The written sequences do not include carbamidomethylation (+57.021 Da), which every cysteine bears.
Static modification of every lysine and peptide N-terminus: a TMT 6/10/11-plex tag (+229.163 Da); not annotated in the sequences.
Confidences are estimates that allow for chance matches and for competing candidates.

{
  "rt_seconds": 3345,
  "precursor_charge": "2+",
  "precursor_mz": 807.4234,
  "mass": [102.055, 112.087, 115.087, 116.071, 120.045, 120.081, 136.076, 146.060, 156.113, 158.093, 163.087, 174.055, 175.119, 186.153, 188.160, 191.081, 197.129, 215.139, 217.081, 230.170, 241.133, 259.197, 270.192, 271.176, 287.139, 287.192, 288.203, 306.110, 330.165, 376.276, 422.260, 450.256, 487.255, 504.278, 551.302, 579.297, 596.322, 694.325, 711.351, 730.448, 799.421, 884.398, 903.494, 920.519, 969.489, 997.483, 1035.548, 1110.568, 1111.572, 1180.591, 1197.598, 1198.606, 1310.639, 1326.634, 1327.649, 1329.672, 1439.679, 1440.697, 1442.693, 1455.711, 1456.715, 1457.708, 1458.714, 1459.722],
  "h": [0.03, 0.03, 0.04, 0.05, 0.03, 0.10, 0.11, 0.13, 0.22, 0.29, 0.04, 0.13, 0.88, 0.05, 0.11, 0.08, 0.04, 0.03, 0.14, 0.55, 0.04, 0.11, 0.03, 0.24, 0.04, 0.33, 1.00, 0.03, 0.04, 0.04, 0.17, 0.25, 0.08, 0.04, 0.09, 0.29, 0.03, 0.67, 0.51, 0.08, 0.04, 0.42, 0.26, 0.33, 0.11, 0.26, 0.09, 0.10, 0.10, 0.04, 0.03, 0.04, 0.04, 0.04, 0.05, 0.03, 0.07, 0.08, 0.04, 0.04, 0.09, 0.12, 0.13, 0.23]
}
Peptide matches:
* GYEDW(+3.99)LLSEIR - 0.90
Theoretical neutral mass: 1612.8300 Da; Explained intensity: 73%; Bond coverage: 10 of 10; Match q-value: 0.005; Source protein: Alpha-actinin-3 (Actn3, O88990); Location: 390-400; Organism: Mus musculus; Order taken from the database: none
Annotation: 175.119 [y1] | 288.203 [y2] | 504.278 [y4] | 730.448 [y6] | 920.519 [y7] | 1035.548 [y8] | 1327.649 [y10] | 287.192 [b1] | 450.256 [b2] | 579.297 [b3] | 694.325 [b4] | 884.398 [b5] | 997.483 [b6] | 1110.568 [b7] | 1197.598 [b8] | 1326.634 [b9] | 158.093 [y1-NH3] | 270.192 [y2-H2O] | 271.176 [y2-NH3] | 487.255 [y4-NH3] | 903.494 [y7-NH3] | 259.197 [a1] | 422.260 [a2] | 551.302 [a3] | 969.489 [a6] | 217.081 [SE internal] | 306.110 [DW(+3.99) internal] | 330.165 [LSE internal] | 102.055 [immonium E] | 112.087 [immonium R-NH3] | 136.076 [immonium Y] | 230.170 [intact tag] | 1111.572 [b7 M+1] | 1198.606 [b8 M+1]

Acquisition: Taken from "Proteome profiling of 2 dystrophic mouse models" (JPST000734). organism=Mus musculus. Experimental condition: strain: C57BL/6 background; material: tibialis anterior muscle; health: mixed: healthy and Duchenne muscular dystrophy models; time: 80 weeks of age; multiplexed genotypes: wild type, mdx, mdx52 (3 mice each); fraction: IEF fraction 09. Protease for the digest: trypsin. Measured on Q Exactive (HCD).